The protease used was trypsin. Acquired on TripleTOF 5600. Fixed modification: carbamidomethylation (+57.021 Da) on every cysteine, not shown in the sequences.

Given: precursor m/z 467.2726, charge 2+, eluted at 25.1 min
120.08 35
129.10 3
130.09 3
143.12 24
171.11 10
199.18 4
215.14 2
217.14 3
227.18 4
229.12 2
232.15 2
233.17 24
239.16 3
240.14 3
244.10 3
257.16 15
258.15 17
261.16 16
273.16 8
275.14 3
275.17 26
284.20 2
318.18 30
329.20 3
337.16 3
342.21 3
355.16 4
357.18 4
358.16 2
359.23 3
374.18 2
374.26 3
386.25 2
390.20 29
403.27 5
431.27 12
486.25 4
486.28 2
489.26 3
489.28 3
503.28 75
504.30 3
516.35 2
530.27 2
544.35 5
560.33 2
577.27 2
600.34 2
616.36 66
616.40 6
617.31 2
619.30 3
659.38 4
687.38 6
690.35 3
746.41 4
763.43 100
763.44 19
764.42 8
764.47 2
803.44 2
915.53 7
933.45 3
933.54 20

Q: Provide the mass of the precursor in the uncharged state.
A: Neutral mass = 2 × (m/z − 1.00728) = 932.531 Da.

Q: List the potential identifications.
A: GLFIIDQK, 0.99

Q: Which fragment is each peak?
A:
- 275.17: y2+
- 390.20: y3+
- 503.28: y4+
- 616.36: y5+
- 763.43: y6+
- 171.11: b2+
- 318.18: b3+
- 431.27: b4+
- 544.35: b5+
- 659.38: b6+
- 129.10: y1-H2O+
- 257.16: y2-H2O+
- 258.15: y2-NH3+
- 486.25: y4-NH3+
- 746.41: y6-NH3+
- 143.12: a2+
- 403.27: a4+
- 933.54: p+
- 199.18: II-CO internal
- 227.18: II internal
- 229.12: ID internal
- 233.17: LF-CO internal
- 244.10: DQ internal
- 261.16: LF internal
- 357.18: IDQ internal
- 120.08: immonium F

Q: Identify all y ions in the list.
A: y2, y3, y4, y5 and y6.